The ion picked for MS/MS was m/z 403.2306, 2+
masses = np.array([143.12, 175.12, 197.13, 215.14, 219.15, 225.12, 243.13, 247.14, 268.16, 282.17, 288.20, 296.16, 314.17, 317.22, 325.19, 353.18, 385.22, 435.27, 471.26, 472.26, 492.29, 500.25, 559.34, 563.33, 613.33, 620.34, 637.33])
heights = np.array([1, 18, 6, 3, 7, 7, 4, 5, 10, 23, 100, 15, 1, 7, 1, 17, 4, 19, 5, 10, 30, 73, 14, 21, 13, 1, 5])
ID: ELAGFLR
How sure: 98%
Monoisotopic mass: 804.4494 Da
Precursor mass error: -3.4 ppm
Bond coverage: 5 of 6
Matched peaks:
y1+	175.12
a2+	215.14
b2-H2O+	225.12
b2+	243.13
y5++	282.17
y2+	288.20
b3-H2O+	296.16
b3+	314.17
b4-H2O+	353.18
y3+	435.27
y4+	492.29
b5-H2O+	500.25
y5+	563.33
b6-H2O+	613.33

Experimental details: Digested with trypsin. MS/MS on LTQ Orbitrap Velos, fragmentation by CID.